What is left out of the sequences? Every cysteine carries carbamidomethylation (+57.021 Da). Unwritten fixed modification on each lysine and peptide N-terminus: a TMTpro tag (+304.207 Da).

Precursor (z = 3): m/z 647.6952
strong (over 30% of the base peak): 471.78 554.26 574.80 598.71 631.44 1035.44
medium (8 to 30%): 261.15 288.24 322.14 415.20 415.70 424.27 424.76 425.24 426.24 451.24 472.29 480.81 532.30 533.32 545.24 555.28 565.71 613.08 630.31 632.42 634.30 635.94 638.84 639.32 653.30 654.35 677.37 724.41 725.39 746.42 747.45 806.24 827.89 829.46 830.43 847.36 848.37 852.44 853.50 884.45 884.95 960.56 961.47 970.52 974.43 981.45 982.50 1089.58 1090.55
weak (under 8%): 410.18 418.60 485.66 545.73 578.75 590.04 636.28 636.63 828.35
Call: AGVVDTLEQAVEHIR (0.99)
Calculated monoisotopic mass: 1940.0652 Da
Precursor error: -0.7 ppm
Backbone bonds with an ion: 12 of 14
Protein match: Gamma-glutamyl phosphate reductase (proA, A0A291Q8B3)
Position in protein: 334-348
Measured neutral mass: 1940.064 Da
Annotation: y2+ = 288.24, y3+ = 425.24, y4+ = 554.26, y5+ = 653.30, y6+ = 724.41, y7+ = 852.44, y8+ = 981.45, y10++ = 598.71, b3+ = 532.30, b4+ = 631.44, b5+ = 746.42, b6+ = 847.36, b7+ = 960.56, b7++ = 480.81, b8+ = 1089.58, b8++ = 545.24, b13++ = 827.89, b14++ = 884.45, b2-H2O+ = 415.20, b6-H2O+ = 829.46, b7-H2O++ = 471.78, b10-H2O++ = 635.94, y3+ isotope = 426.24, b3+ isotope = 533.32, y4+ isotope = 555.28, b4+ isotope = 632.42, b5+ isotope = 747.45, b6+ isotope = 848.37, b7+ isotope = 961.47

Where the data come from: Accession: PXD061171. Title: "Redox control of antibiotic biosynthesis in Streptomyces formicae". The sample was prepared from Streptomyces formicae. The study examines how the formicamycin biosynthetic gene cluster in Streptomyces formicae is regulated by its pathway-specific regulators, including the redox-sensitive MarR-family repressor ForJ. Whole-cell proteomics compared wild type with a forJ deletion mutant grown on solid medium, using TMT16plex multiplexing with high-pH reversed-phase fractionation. Sample details: material: whole-cell biomass; medium: SFM agar; time: 5 days growth. Protein digestion was performed with trypsin. Instrument and fragmentation method: Orbitrap Eclipse, CID. Fragment m/z values are accurate only to about 0.5.